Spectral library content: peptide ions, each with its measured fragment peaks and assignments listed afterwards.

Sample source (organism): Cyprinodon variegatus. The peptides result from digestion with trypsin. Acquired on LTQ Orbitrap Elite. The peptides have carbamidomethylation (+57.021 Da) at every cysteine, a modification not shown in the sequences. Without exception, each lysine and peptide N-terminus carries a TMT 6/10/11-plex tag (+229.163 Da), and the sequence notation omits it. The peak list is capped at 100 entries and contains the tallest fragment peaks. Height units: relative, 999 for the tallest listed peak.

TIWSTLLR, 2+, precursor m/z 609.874
103.118 33
109.079 40
110.292 38
114.407 37
116.071 39
122.232 36
138.108 41
139.701 39
145.115 39
148.928 39
150.110 38
151.920 40
155.527 40
156.113 76
158.093 76 y1-NH3
165.846 43
167.056 47
173.150 72
175.119 619 y1
186.153 124
187.347 41
199.181 51
200.889 49
221.503 61
222.338 41
230.170 494 whole tag
251.248 389
253.242 844
255.249 999
255.261 321
257.255 200
257.268 279
259.263 134
259.275 151
271.176 143 y2-NH3
285.011 108
295.913 40
299.062 165
303.223 186 a1
313.208 44
313.379 44
317.176 330
331.218 337 b1
351.406 46
355.071 146
357.157 86
374.169 42
380.848 57
385.747 58
390.469 54
395.010 46
408.064 47
418.994 50
429.091 108
436.445 49
444.303 214 b2
450.116 47
469.161 46
480.314 63
492.283 54
506.346 64
532.050 53
543.337 98
567.796 55
573.301 51
587.863 69
589.370 58 y5
596.575 52
622.430 57
630.380 114 b3
717.412 252 b4
719.734 63
727.044 60
758.425 59 y6-NH3
775.448 136 y6
788.805 67
808.205 85
818.456 257 b5
833.051 64
840.054 84
863.248 61
871.732 65
888.527 206 y7
891.615 75
908.611 65
989.578 191
1061.612 299
1063.626 646
1111.816 127
1120.771 95
1218.735 317 parent
Conf.: 99%

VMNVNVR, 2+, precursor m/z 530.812
104.053 40 Imm-M
110.071 45
112.087 40 Imm-R-NH3
115.087 13
116.071 28
132.142 12
133.097 14
134.076 18
142.097 15
158.093 63 y1-NH3
169.097 22
173.150 30
174.123 22
175.119 299 y1
186.124 85
186.153 57
188.160 40
214.119 104
218.096 11
229.167 21
230.170 506 whole tag
239.150 13
246.091 106
248.181 18
251.248 643
253.242 616
255.248 999
255.261 524
257.161 50 y2-NH3
257.255 355
257.268 337
259.197 23
261.269 236
267.145 15
274.187 52 y2
281.197 17
284.172 11
287.192 59
287.664 13
291.248 25
300.138 11
301.244 112 a1
326.182 11
328.162 31 internal NVN
329.238 185 b1
345.159 69 internal MNV
351.313 17
354.178 23
358.265 42
371.204 80 y3-NH3
374.185 21
376.276 68
386.260 47
388.230 26 y3
402.179 18
429.087 31
432.286 19 a2
455.262 11
457.297 18
459.203 29 internal MNVN
460.279 169 b2
470.271 11 y4-NH3
487.300 34 y4
501.248 15
514.319 38
546.327 72 a3
558.270 18
567.288 12
573.319 15
574.322 514 b3
584.317 48 y5-NH3
587.414 19
594.382 18
599.407 21
601.342 68 y5
645.395 101 a4
673.390 165 b4
674.442 22
702.436 14
732.382 134 y6
742.408 15
759.437 27 a5
787.432 155 b5
830.535 15
831.450 91
865.588 42
885.463 21
887.470 32
889.464 36
901.570 18
902.484 53
902.565 63
903.485 191
904.572 110
905.493 528
908.712 12
967.194 11
1047.755 13
1059.694 227
1060.614 366 parent
Conf.: 99%

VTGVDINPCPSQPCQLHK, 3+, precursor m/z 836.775
101.070 39 Imm-Q
110.071 25 Imm-H
115.087 80
133.043 43 Imm-C(cam)
139.086 13
157.097 22 internal GV
167.082 36 internal PS-H2O
173.150 13
178.065 17
184.108 24
185.092 25 internal PS
195.076 25
201.123 21
228.134 19 internal IN
230.096 196 internal PC-CO
230.170 220 whole tag
251.248 187
253.242 150
255.248 201
255.261 127
257.255 71
257.268 47
258.091 205 internal PC
261.269 47
275.118 14
289.097 26 internal CQ
295.140 81 internal PSQ-H2O
301.244 68 a1
310.086 17
313.151 39 internal PSQ
327.111 12 internal CPS-H2O
329.239 127 b1
330.270 12
345.123 14 internal CPS
355.108 11
369.123 19
369.228 15 y4-NH3^2+
372.135 14 internal NPC
373.172 21 internal TGVD
376.276 227 y1
386.149 107 internal QPC
386.260 13
403.229 34
423.198 18
424.164 14
429.090 12
430.286 63 b2
487.308 142 b3
499.234 42 internal PCQL
513.334 361 y2
523.318 12
558.381 63 a4
561.309 11
561.805 22 y7-NH3^2+
570.236 15 internal PCPSQ
570.798 12
586.376 129 b4
603.402 12
608.298 25
626.418 128 y3
629.419 42
636.292 14 internal PCQLH
654.300 15
700.400 23
701.402 999 b5
715.430 11
717.427 12
737.448 15 y4-NH3
754.478 44 y4
786.494 38 a6
813.500 13
814.487 272 b6
831.514 20
856.441 19
883.506 43
900.535 72 a7
910.519 10 b7-H2O
911.499 18 b7-NH3
914.509 105 y5
927.526 11
928.530 448 b7
948.438 11
1011.560 397 y6
1025.577 18 b8
1122.596 40 y7-NH3
1140.596 13
1157.615 34 a9
1168.578 14 b9-NH3
1185.615 17 b9
1226.657 27 y8
1323.703 79 y9
1744.094 20
Conf.: 99%

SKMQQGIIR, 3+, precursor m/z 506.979
101.071 20 Imm-Q
110.072 54
115.087 15
116.071 18
120.081 14
143.119 14
155.126 12
156.077 13
156.114 22
158.093 38 y1-NH3
173.149 30
175.119 227 y1
175.157 14
186.153 28
188.161 21
230.170 236 whole tag
248.181 196
253.242 999
255.249 607
255.261 288
257.255 243
257.268 164
261.269 192
271.176 56 y2-NH3
288.203 24 y2
297.121 12
311.238 18
315.260 44
317.203 17 b1
323.736 28
334.230 14
343.255 116
374.566 12
376.277 42
389.258 16
389.760 20
429.090 18
453.285 42
457.336 31
458.310 46 y4
516.299 17
539.339 57
547.344 13
551.313 23 b6-NH3^2+
559.325 18
575.891 12
586.366 38 y5
601.871 15 y8^2+
615.875 38
629.870 17
645.889 21
652.427 12
673.394 18
674.459 59 b2
676.395 12
680.902 44
697.405 19 y6-NH3
711.920 13
714.427 28 y6
805.500 90 b3
845.465 45 y7
933.558 169 b4
935.526 12
950.372 15
950.584 57
955.704 11
963.521 48
1028.337 12
1033.621 85 a5
1034.566 12
1048.612 23
1049.602 13
1061.617 165 b5
1076.607 17
1090.641 54
1118.624 339
1121.677 31
1134.639 26
1135.632 26
1189.680 15
1191.661 72
1194.645 13
1202.665 24
1203.725 106 a7
1204.667 107
1206.667 31
1208.685 327
1210.685 29
1230.741 119
1231.726 90 b7
1254.683 13
1274.227 14
1284.584 14
1289.766 56
1334.875 218
1346.781 86
1361.795 154
1363.801 625
1510.475 18
1518.919 325 parent
Conf.: 99%